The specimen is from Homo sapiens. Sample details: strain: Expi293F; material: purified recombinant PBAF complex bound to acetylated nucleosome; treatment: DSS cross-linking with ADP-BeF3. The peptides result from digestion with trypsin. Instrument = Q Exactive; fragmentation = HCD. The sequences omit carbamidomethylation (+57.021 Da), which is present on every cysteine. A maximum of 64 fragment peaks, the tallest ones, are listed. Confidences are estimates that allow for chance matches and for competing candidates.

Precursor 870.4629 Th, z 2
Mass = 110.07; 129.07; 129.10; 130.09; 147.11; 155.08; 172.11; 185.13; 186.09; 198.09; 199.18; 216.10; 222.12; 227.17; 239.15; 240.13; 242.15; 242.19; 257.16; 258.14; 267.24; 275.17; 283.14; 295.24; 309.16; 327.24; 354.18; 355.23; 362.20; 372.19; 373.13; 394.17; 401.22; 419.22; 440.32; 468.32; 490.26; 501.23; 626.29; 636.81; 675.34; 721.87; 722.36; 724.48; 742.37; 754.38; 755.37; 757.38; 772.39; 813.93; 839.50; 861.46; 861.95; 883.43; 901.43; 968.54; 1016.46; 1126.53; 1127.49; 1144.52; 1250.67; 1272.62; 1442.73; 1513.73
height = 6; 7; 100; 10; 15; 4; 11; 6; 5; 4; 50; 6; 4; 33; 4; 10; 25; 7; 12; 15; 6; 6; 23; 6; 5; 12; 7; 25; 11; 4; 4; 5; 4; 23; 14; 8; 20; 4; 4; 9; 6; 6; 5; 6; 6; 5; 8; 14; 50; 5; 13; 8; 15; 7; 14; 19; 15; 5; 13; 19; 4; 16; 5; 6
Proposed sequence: LLAGLKQDEPGQAGSQK
Confidence: 99%
Other contenders: none
Bond coverage: 15 of 16; Source protein: AT-rich interactive domain-containing protein 2 (ARID2, Q68CP9); Organism: Homo sapiens; Measured neutral mass: 1738.911 Da; Termini: one end was not made by the enzyme; Residues the ladder does not order: G11-Q12
Assignments:
* 129.10 = y1-18
* 199.18 = a2
* 772.39 = y8
* 227.17 = b2
* 355.23 = b4
* 242.15 = int. LAG
* 419.22 = y4
* 283.14 = int. PGQ
* 490.26 = y5
* 1144.52 = y11
* 968.54 = b9
* 1272.62 = y12
* 258.14 = y2-17
* 1016.46 = y10
* 861.95 = precursor-17(2+)
* 147.11 = y1
* 901.43 = y9
* 440.32 = a5
* 757.38 = y15(2+)
* 839.50 = b8
* 1127.49 = y11-17
* 327.24 = a4
* 257.16 = y2-18
* 362.20 = y3
* 130.09 = y1-17
* 636.81 = y12(2+)
* 861.46 = precursor-18(2+)
* 468.32 = b5
* 755.37 = y8-17
* 129.07 = int. AG
* 242.19 = int. LK
* 354.18 = int. PGQA
* 883.43 = y9-18
* 216.10 = int. SQ
* 721.87 = y14(2+)
* 275.17 = y2
* 675.34 = y7
* 185.13 = int. LA
* 1442.73 = y14
* 813.93 = y16(2+)
* 186.09 = int. GQ
* 754.38 = y8-18
* 155.08 = int. PG
* 198.09 = int. SQ-18
* 372.19 = int. KQD
* 501.23 = int. KQDE
* 401.22 = y4-18
* 1250.67 = b12